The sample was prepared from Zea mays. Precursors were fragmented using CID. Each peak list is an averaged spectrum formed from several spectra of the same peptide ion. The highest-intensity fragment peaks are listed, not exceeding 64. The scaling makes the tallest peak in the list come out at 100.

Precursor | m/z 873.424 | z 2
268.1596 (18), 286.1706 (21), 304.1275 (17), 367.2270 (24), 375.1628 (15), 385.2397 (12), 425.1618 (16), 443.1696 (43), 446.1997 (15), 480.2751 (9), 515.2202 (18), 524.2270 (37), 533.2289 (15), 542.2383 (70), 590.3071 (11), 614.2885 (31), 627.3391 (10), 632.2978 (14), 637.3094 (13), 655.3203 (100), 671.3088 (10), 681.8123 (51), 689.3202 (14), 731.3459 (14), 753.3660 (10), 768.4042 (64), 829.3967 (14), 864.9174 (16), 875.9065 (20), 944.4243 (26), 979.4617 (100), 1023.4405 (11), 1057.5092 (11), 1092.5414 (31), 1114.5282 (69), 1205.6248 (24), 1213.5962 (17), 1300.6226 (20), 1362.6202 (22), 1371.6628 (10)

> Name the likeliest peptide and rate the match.
TAMAASVGIDSDFAYVK [99%]

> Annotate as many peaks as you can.
480.2751 → y4
627.3391 → y5
829.3967 → y7
944.4243 → y8
1057.5092 → y9
1114.5282 → y10
1213.5962 → y11
1300.6226 → y12
1371.6628 → y13
304.1275 → b3
375.1628 → b4
446.1997 → b5
533.2289 → b6
632.2978 → b7
689.3202 → b8
515.2202 → b6-H2O
614.2885 → b7-H2O
671.3088 → b8-H2O

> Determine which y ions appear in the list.
y4, y5, y7, y8, y9, y10, y11, y12 and y13.

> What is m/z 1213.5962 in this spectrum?
m/z 1213.5962 corresponds to y11, i.e. the last 11 residues (VGIDSDFAYVK), charge 1+.